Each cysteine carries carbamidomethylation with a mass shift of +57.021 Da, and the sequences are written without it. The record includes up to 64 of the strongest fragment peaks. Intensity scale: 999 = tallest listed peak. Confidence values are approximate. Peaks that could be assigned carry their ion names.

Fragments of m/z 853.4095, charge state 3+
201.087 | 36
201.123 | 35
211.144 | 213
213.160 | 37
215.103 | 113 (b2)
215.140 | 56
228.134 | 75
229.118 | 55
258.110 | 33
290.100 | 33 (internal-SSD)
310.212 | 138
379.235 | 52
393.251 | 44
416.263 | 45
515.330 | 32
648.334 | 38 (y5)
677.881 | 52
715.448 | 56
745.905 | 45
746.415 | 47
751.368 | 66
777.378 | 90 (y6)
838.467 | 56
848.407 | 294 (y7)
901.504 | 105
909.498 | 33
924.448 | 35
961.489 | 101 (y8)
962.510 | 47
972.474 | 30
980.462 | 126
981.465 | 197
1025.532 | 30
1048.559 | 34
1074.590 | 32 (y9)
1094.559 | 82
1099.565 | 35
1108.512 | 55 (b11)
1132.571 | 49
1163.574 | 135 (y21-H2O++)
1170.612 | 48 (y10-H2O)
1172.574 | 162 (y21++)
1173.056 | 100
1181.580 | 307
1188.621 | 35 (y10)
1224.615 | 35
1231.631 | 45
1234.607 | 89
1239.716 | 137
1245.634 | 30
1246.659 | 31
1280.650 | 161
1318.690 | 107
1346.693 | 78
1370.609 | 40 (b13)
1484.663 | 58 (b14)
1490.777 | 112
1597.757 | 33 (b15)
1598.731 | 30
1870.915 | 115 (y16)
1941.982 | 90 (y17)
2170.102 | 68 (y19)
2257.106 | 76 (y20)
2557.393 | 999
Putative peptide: DVSSDLAGEVLFDNLIAEEKTDR with a sodium ion in place of a proton (+21.982 Da) (unlocalised) [90%]
Source protein: DNA-directed RNA polymerase subunit beta' (rpoC2, B1XHW1); Precursor neutral mass: 2557.207 Da

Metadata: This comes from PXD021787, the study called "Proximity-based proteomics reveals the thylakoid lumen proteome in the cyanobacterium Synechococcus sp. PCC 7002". Organisms in this study: Synechococcus sp. and Picosynechococcus sp. PCC 7002. Peptides were produced with trypsin as the protease. Acquired on Q Exactive HF-X. Peaks come from MaxQuant's processed lists, in which most multiply charged fragments are given as 1+.